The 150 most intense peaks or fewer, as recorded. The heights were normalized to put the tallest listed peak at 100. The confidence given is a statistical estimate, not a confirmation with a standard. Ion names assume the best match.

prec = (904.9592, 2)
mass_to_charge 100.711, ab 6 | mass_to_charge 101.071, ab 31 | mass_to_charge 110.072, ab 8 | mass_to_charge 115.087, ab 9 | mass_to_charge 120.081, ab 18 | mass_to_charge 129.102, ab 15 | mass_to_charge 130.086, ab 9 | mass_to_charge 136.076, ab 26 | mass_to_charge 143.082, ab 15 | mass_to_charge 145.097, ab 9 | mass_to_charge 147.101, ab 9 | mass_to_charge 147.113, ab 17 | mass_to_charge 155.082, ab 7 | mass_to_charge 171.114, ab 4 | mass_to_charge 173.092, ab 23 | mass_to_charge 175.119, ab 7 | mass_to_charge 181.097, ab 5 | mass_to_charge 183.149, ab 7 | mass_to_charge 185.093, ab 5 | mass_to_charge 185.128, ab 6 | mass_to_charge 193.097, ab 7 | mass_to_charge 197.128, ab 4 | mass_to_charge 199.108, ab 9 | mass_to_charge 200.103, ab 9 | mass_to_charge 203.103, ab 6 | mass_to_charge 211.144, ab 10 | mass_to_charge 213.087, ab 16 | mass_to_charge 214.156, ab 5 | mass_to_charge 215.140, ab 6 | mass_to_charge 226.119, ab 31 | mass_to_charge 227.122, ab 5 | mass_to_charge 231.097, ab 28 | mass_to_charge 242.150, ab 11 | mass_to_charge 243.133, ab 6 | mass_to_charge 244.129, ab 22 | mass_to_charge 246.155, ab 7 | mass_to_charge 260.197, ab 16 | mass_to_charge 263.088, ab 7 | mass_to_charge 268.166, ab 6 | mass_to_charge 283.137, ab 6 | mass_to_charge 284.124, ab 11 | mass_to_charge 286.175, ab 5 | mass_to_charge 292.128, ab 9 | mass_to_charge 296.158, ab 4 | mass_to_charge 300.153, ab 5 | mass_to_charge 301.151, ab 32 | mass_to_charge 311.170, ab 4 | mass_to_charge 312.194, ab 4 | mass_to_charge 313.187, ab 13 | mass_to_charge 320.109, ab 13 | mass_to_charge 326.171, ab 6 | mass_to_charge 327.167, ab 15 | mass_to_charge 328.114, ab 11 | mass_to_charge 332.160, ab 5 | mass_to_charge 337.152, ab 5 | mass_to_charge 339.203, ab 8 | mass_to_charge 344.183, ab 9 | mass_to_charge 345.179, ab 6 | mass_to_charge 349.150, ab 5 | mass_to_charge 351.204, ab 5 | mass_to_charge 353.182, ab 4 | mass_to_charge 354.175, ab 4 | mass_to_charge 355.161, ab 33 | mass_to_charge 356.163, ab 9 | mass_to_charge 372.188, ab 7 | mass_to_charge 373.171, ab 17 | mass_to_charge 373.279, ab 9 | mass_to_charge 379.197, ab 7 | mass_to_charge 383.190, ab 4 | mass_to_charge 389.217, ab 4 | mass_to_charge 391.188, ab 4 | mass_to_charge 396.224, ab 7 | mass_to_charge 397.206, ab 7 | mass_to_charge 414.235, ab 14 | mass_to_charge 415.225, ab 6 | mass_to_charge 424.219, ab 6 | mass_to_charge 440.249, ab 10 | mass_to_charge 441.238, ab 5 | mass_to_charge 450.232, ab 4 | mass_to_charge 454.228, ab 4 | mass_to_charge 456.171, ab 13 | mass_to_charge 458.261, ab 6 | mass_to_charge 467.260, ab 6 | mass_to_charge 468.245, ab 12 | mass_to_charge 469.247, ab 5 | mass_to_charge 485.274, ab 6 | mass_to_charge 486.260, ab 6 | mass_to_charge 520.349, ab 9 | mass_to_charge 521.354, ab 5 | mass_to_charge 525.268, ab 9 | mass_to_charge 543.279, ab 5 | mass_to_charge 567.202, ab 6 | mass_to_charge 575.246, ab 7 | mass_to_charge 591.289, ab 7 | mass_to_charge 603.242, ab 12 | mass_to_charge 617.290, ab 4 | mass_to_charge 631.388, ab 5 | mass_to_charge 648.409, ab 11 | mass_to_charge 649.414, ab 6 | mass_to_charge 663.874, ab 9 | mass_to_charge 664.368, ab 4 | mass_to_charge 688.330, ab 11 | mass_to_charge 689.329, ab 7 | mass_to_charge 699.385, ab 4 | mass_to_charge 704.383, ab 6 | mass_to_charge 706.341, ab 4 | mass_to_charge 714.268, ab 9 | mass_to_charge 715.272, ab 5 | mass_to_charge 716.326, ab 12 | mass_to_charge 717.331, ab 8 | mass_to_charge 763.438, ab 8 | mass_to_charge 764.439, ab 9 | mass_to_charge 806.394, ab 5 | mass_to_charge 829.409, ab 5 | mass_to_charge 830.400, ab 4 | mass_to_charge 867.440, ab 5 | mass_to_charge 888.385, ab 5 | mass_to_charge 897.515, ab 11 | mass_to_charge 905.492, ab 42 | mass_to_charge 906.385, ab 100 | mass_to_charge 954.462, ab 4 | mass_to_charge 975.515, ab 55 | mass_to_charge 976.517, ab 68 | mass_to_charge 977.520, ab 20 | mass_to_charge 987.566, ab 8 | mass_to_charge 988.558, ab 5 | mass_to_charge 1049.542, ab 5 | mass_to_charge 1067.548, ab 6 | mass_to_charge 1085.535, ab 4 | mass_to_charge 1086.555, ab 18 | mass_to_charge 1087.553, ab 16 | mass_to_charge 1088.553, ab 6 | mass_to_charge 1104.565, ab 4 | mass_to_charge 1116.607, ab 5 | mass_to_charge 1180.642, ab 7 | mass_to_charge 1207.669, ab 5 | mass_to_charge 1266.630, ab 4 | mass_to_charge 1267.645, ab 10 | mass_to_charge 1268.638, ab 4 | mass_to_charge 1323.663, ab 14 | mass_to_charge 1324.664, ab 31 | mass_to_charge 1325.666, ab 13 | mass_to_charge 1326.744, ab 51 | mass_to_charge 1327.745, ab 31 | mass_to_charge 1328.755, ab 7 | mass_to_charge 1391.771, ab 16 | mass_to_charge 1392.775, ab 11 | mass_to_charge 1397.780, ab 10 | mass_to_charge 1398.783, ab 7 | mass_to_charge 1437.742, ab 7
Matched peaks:
y1 +K	147.113
y2 +L	260.197
y3 +L	373.279
y4 +F	520.349
y5 +Q	648.409
y6 +D	763.438
y8 +PD	975.515
y10 +YQ	1266.630
y11 +G	1323.663
b2 +AA	143.082
b3 +T	244.129
b4 +E	373.171
b5 +L	486.260
b6 +G	543.279
b7 +Y	706.341
y1-H2O	129.102
y1-NH3	130.086
y5-NH3	631.388
y9-NH3	1086.555
b3-H2O	226.119
b4-H2O	355.161
b5-H2O	468.245
b6-H2O	525.268
b7-H2O	688.330
a2	115.087
a4	345.179
a5	458.261
internal ELG	300.153
internal TEL-H2O	326.171
internal PDD	328.114
internal TEL	344.183
internal GYQ	349.150
internal QFL	389.217
internal QPDD	456.171
internal PDDQF	603.242
internal PDDQFL	716.326
Imm-Q	101.071
Imm-F	120.081
Imm-Y	136.076
b3-H2O isotope	227.122
b4-H2O isotope	356.163
b5-H2O isotope	469.247
y4 isotope	521.354
y5 isotope	649.414
b7-H2O isotope	689.329
internal PDDQFL isotope	717.331
y8 isotope	976.517
y8 2nd isotope	977.520
y9-NH3 isotope	1087.553
y9-NH3 2nd isotope	1088.553
Interpretation: AATELGYQPDDQFLLK
Confidence: 99%
Modified residues: none | Mass error: +2.6 ppm | Explained intensity: 41% | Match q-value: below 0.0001 | Measured neutral mass: 1807.904 Da

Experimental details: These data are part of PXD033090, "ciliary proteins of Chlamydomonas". Organism(s): Chlamydomonas reinhardtii. Cilia isolated by pH shock deciliation and sucrose gradient; RIPA lysis, acetone precipitation, reduction/alkylation, trypsin digestion in SDC; nano-LC C18 (EASY-nLC1200) on Q Exactive HF-X, DDA top 20 HCD; label-free quantification. Conditions of this sample: strain: 21gr (CC-1690, mt+); genotype: wild type; material: cilia. Proteins were digested with trypsin. Frag. method: HCD.